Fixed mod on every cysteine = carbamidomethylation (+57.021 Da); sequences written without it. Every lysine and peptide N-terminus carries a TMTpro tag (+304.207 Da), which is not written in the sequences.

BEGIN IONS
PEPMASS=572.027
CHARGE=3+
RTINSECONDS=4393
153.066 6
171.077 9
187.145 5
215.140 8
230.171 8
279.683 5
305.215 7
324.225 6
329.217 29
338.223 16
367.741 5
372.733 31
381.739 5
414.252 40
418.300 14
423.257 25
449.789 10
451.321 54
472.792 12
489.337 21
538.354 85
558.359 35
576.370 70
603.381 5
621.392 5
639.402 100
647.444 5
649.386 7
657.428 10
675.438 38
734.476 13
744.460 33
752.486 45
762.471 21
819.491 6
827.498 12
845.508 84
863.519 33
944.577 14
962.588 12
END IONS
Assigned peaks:
m/z 451.32: y1
m/z 538.35: y2
m/z 639.40: y3
m/z 752.49: y4
m/z 418.30: b1
m/z 489.34: b2
m/z 576.37: b3
m/z 675.44: b4
m/z 762.47: b5
m/z 863.52: b6
m/z 962.59: b7
m/z 621.39: y3-H2O
m/z 734.48: y4-H2O
m/z 367.74: y4-H2O++
m/z 558.36: b3-H2O
m/z 657.43: b4-H2O
m/z 744.46: b5-H2O
m/z 845.51: b6-H2O
m/z 944.58: b7-H2O
m/z 647.44: a4
m/z 187.15: int. LT-CO
m/z 215.14: int. LT
m/z 305.22: intact tag
Peptide: LASVSTVLTSK, probability 0.50; or IASVSTVLTSK, probability 0.50
These differ only by I and L, which have the same mass.

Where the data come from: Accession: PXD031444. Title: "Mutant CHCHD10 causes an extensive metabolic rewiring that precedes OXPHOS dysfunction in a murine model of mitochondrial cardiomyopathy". Origin (species): Mus musculus. Experimental condition: material: heart. enzyme=trypsin. Spectra from Orbitrap Fusion Lumos, fragmentation method HCD.